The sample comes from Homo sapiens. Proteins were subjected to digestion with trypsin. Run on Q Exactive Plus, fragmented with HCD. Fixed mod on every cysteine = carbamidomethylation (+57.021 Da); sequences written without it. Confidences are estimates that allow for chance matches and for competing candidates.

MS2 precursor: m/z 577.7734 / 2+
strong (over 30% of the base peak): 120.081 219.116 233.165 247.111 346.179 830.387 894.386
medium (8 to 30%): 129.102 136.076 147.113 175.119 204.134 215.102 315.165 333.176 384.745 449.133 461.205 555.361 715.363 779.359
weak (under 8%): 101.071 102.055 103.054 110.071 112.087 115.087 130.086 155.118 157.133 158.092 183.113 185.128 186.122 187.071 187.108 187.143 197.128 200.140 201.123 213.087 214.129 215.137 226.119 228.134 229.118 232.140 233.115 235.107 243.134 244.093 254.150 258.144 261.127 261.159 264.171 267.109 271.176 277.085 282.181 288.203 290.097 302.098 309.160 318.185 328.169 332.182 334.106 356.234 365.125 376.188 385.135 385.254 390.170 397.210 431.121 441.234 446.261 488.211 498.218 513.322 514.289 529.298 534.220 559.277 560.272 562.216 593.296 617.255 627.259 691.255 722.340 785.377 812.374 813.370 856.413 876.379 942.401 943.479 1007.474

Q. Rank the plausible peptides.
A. FIDGEM[+15.9949]IEGK [firm]

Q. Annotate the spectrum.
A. {"102.055": "immonium E", "120.081": "immonium F", "129.102": "y1-H2O", "130.086": "y1-NH3", "147.113": "y1", "186.122": "y2-H2O", "187.071": "internal GE", "187.108": "y2-NH3", "201.123": "internal ID-CO", "204.134": "y2", "215.137": "internal IE-CO", "229.118": "internal ID", "233.165": "a2", "243.134": "internal IE", "261.127": "internal M[+15.9949]I", "261.159": "b2", "277.085": "internal EM[+15.9949]", "302.098": "internal DGE", "315.165": "y3-H2O", "333.176": "y3", "334.106": "internal GEM[+15.9949]", "376.188": "b3", "390.170": "internal EM[+15.9949]I", "446.261": "y4", "449.133": "internal DGEM[+15.9949]", "529.298": "y5-CH4SO", "593.296": "y5", "715.363": "y7-CH4SO", "722.340": "y6", "779.359": "y7", "830.387": "y8-CH4SO", "876.379": "y8-H2O", "894.386": "y8", "1007.474": "y9"}

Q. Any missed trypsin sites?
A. No site was missed.